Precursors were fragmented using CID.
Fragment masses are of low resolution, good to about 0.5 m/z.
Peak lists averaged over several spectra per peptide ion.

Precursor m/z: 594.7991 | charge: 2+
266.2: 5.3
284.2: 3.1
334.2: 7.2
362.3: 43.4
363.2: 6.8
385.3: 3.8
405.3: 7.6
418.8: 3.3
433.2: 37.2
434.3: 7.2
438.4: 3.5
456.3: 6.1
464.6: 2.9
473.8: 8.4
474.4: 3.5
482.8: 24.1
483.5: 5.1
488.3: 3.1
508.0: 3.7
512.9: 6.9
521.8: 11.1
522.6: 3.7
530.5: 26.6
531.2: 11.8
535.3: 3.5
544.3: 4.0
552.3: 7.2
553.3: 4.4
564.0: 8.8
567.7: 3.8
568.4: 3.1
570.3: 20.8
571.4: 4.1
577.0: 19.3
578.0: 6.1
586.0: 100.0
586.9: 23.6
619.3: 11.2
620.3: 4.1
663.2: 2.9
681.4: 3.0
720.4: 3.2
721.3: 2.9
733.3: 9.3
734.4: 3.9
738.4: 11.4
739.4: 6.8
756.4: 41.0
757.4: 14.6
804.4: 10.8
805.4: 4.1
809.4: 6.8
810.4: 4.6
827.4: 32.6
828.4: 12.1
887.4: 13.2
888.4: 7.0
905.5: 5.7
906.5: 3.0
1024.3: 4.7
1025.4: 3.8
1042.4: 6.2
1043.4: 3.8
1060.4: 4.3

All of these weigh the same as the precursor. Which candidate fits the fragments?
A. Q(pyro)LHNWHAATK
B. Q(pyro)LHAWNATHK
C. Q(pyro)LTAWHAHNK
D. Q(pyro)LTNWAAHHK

Answer: B (Q(pyro)LHAWNATHK). The b and y ion matches total 5 for A, 15 for B, 5 for C and 5 for D.

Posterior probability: 0.99
Annotation: y2-H2O+ (266.2), y2+ (284.2), a3+ (334.2), b3+ (362.3), b3+ isotope (363.2), y3+ (385.3), b4+ (433.2), b4+ isotope (434.3), y4+ (456.3), y8-H2O++ (473.8), y8++ (482.8), b9++ (521.8), y9-H2O++ (530.5), y5-H2O+ (552.3), y5+ (570.3), y5+ isotope (571.4), precursor-H2O++ (586.0), b5+ (619.3), b5+ isotope (620.3), b6+ (733.3), b6+ isotope (734.4), y6-H2O+ (738.4), y6+ (756.4), y6+ isotope (757.4), b7+ (804.4), b7+ isotope (805.4), y7-H2O+ (809.4), y7+ (827.4), y7+ isotope (828.4), b8-H2O+ (887.4), b8+ (905.5), b8+ isotope (906.5), b9+ (1042.4), b9+ isotope (1043.4)